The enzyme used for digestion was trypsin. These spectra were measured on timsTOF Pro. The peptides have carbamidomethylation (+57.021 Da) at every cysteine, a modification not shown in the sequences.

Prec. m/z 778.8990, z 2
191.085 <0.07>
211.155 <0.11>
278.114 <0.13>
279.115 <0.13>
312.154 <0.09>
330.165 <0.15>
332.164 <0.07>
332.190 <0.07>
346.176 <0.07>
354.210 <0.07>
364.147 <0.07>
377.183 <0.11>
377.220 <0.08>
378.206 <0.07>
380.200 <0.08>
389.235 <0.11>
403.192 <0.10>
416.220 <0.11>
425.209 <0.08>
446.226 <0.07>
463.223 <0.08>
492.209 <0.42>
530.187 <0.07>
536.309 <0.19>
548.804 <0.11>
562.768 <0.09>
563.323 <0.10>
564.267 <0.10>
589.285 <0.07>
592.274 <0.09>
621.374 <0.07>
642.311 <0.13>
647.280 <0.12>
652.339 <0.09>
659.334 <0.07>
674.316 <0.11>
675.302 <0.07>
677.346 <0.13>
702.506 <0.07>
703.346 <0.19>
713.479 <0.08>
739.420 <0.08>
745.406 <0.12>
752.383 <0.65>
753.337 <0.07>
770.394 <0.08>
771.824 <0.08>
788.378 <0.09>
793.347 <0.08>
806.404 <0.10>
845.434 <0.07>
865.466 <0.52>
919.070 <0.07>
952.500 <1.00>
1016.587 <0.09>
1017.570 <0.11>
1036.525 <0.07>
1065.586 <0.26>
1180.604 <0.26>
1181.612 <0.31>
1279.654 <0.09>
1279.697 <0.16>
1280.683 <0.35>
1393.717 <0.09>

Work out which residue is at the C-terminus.
Lysine, written K.

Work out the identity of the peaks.
278.114: b2
312.154: internal LTD-H2O
330.165: internal LTD
377.183: b3
389.235: y3
492.209: b4
536.309: y4
674.316: b6-H2O
675.302: b6-NH3
752.383: y6
788.378: b7-NH3
865.466: y7
952.500: y8
1065.586: y9
1180.604: y10
1181.612: y10 iso1
1393.717: y12

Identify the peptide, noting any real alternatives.
YNVDLSLTDFIEK [0.99]